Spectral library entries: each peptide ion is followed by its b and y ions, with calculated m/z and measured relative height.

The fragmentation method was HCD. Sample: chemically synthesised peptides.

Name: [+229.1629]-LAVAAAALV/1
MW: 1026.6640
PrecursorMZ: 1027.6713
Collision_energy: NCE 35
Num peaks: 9
231.170 7 y2
343.254 47 b1
414.291 77 b2
513.360 100 b3
584.397 90 b4
655.434 84 b5
726.471 83 b6
797.508 73 b7
910.592 18 b8

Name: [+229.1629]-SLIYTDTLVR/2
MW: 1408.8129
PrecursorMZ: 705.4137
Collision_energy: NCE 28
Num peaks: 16
175.119 38 y1
274.187 1 y2
317.202 16 b1
387.271 2 y3
430.286 17 b2
488.319 100 y4
543.370 24 b3
603.346 3 y5
807.481 4 b5
867.457 14 y7
922.508 54 b6
980.541 8 y8
1023.556 7 b7
1093.625 6 y9
1136.640 6 b8
1235.708 8 b9

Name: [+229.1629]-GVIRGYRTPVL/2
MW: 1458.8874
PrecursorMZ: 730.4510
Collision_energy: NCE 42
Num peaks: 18
132.102 14 y1
231.170 54 y2
287.192 59 b1
328.223 54 y3
356.737 6 b5++
386.260 100 b2
429.271 13 y4
438.269 9 b6++
481.283 9 y8++
499.344 48 b3
516.319 46 b7++
566.843 12 b8++
615.369 20 b9++
655.445 22 b4
664.904 46 b10++
712.467 13 b5
805.457 30 y7
875.530 29 b6

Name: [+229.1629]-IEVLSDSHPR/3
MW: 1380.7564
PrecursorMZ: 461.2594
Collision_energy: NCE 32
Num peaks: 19
175.119 15 y1
205.119 5 y3++
248.635 8 y4++
272.172 32 y2
306.148 3 y5++
343.254 9 b1
349.664 6 y6++
406.206 2 y7++
409.231 8 y3
472.297 88 b2
496.263 37 y4
571.365 100 b3
611.290 26 y5
684.449 19 b4
698.322 71 y6
771.481 4 b5
811.406 13 y7
886.508 14 b6
973.540 6 b7

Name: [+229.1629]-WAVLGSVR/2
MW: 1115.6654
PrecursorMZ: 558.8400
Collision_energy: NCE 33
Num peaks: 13
175.119 100 y1
274.187 8 y2
416.250 42 b1
418.241 12 y4
487.287 29 b2
531.325 23 y5
586.355 58 b3
630.393 23 y6
699.439 32 b4
701.430 66 y7
756.461 28 b5
843.493 41 b6
942.561 16 b7

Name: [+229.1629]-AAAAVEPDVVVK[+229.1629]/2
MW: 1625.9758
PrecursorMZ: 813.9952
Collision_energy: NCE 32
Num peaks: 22
301.207 26 b1
372.244 32 b2
376.276 55 y1
443.282 47 b3
475.344 41 y2
514.319 65 b4
574.413 21 y3
613.387 59 b5
673.481 39 y4
742.430 100 b6
788.508 4 y5
839.482 3 b7
885.561 87 y6
954.509 37 b8
1014.603 38 y7
1053.578 14 b9
1113.672 24 y8
1152.646 18 b10
1184.709 20 y9
1251.715 14 b11
1255.746 15 y10
1326.783 15 y11

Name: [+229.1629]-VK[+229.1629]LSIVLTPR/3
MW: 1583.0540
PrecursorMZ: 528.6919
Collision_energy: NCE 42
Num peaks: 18
175.119 33 y1
272.172 20 y2
329.239 23 b1
343.752 21 b2++
373.219 8 y3
400.294 14 b3++
443.810 60 b4++
500.352 75 b5++
549.886 100 b6++
585.372 18 y5
606.428 30 b7++
628.419 20 y9++
656.952 7 b8++
698.456 10 y6
705.478 4 b9++
785.488 15 y7
898.572 9 y8
999.697 4 b5